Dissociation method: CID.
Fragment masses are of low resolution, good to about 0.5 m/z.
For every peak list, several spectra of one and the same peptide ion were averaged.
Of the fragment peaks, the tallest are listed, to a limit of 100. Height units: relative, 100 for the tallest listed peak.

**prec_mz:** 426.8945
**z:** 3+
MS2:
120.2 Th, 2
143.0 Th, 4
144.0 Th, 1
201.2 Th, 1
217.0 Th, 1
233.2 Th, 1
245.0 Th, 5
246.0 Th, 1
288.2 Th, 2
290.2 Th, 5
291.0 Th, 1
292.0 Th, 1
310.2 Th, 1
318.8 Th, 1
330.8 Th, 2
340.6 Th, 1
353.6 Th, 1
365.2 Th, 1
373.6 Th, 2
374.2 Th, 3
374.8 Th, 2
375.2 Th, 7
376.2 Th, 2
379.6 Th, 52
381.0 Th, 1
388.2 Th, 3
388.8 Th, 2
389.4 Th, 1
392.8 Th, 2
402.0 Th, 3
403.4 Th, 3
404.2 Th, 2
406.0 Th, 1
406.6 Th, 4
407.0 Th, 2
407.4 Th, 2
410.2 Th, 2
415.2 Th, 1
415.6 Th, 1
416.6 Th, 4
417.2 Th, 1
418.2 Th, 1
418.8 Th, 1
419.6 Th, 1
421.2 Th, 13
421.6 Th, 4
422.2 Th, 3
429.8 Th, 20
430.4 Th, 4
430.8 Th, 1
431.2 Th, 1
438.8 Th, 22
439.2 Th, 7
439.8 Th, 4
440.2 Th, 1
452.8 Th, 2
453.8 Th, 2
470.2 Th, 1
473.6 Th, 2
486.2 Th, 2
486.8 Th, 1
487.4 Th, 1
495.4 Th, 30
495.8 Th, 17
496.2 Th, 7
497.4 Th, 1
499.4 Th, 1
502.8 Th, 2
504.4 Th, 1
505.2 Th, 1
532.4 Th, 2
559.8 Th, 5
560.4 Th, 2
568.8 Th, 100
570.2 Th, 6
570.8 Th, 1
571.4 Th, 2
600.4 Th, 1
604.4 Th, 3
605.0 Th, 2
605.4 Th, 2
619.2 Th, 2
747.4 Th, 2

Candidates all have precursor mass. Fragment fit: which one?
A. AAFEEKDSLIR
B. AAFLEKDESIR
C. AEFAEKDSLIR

Option: B; peptide: AAFLEKDESIR.

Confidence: very strong
Fragment ions: 568.8 = y9++ | 379.6 = y9+++ or b7-H2O++ | 495.4 = y8++ | 438.8 = y7++ | 429.8 = y7-H2O++ | 421.2 = prec-H2O+++ | 375.2 = y3 | 290.2 = b3 | 143.0 = b2 | 604.4 = y10++ | 388.2 = b7++ | 376.2 = y3 isotope | 452.8 = b8++